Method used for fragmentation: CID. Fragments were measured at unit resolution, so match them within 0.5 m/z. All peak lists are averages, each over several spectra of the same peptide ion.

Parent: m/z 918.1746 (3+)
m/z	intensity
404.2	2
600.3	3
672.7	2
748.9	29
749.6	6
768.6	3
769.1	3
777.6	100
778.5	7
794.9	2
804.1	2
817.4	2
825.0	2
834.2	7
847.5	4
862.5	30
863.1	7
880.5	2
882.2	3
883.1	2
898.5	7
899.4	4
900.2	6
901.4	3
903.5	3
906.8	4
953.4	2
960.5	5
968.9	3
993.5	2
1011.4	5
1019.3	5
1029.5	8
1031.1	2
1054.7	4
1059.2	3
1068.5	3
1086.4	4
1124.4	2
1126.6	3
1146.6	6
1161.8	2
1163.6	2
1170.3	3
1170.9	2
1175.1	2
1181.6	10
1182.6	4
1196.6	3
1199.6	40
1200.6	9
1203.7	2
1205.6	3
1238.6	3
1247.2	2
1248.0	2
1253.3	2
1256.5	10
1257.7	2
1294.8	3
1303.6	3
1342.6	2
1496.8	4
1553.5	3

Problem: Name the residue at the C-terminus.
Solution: K, that is, lysine.

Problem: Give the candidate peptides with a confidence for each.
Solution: TQIASGSATVLGIGPGPVSVINEVTGSLK - firm, 99%

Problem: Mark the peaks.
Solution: 404.2 = y4; 748.9 = y15++; 777.6 = y16++; 794.9 = b18-H2O++; 817.4 = b9; 862.5 = y18++; 898.5 = b10-H2O; 960.5 = y9; 1029.5 = b11; 1054.7 = y22++; 1068.5 = b12-H2O; 1086.4 = b12; 1126.6 = y24++; 1146.6 = y11; 1170.3 = y25++; 1175.1 = b25++; 1181.6 = b13-H2O; 1199.6 = b13; 1200.6 = b13 isotope; 1205.6 = y26++; 1247.2 = b27++; 1256.5 = b14; 1257.7 = b14 isotope; 1294.8 = b28-H2O++; 1496.8 = y15